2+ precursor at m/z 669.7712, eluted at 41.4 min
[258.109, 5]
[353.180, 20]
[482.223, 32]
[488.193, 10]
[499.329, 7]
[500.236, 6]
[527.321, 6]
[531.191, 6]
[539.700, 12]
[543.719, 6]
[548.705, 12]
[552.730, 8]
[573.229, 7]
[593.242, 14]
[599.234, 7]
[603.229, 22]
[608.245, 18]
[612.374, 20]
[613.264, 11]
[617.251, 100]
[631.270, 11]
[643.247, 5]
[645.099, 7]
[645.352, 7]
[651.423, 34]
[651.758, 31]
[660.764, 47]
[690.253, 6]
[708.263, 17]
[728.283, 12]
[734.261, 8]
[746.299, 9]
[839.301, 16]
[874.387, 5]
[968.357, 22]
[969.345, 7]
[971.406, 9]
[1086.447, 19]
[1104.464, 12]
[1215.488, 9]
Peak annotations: 593.242 is y5, 708.263 is y6 +D, 839.301 is y7 +M, 968.357 is y8 +E, 548.705 is y9++ +Q, 500.236 is b4, 631.270 is b5 +M, 746.299 is b6 +D, 874.387 is b7 +K, 1104.464 is b9 +DD, 552.730 is b9++, 617.251 is b10++ +E, 690.253 is y6-H2O, 539.700 is y9-H2O++, 353.180 is b3-H2O, 482.223 is b4-H2O, 613.264 is b5-H2O, 728.283 is b6-H2O, 971.406 is b8-H2O, 1086.447 is b9-H2O, 543.719 is b9-H2O++, 1215.488 is b10-H2O, 608.245 is b10-H2O++, 660.764 is parent-H2O++, 258.109 is internal-QE
Proposed sequence: ELQEMDKDDES
Conf.: very strong, 99%
Mods: none | Formula: C52H83N13O26S | Calculated monoisotopic mass: 1337.5293 Da | Intensity explained: 70% | Bonds covered: 8 of 10 | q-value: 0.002 | From protein: Rho GDP-dissociation inhibitor 2 (ARHGDIB, P52566) | Measured neutral mass: 1337.528 Da

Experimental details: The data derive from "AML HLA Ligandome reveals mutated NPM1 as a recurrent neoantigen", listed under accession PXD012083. In terms of species, the sample is from Homo sapiens. Sample conditions: material: peripheral blood mononuclear cells; clinical group: acute myeloid leukemia; extract: HLA-bound peptides (immunoprecipitation). Peptides analyzed as is, no protease digest. Peptide fragmentation: CID.